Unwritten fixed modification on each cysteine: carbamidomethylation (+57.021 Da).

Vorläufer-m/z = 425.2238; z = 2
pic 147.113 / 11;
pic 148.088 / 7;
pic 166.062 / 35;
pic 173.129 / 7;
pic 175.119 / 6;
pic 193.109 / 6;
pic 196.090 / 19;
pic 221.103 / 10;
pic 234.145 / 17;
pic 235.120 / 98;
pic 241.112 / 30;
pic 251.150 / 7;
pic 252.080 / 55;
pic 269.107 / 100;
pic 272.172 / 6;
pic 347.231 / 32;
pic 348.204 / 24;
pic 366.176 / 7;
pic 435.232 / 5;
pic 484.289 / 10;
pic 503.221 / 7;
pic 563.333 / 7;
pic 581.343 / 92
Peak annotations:
- y1, 147.113
- y2, 234.145
- y3, 347.231
- y4, 484.289
- y5, 581.343
- b2, 269.107
- b4, 503.221
- y5-H2O, 563.333
- a2, 241.112
- internal-HP, 235.120
- internal-HL, 251.150
- internal-PHL, 348.204
Best candidate: MHPHLSK (prob. 0.99)
Mods: none; Molecular formula: C37H60N12O9S; Share of listed intensity explained: 73%; Cleavages seen: 5 of 6; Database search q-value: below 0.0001; Protein match: RNA-binding protein with serine-rich domain 1 (RNPS1, Q15287); Location: 197-203; Order not fixed by the main ion series: M1-H2

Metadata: In terms of species, the sample is from Homo sapiens. Tryptic digests of meningeal cells; about 3 µg peptides on an Ultimate 3000 RSLCnano with in-house C18 column and 140 min gradient, coupled to a Q Exactive HF; data-dependent top-16 acquisition, positive mode, HCD. The peptides result from digestion with trypsin. Instrument: Q Exactive HF.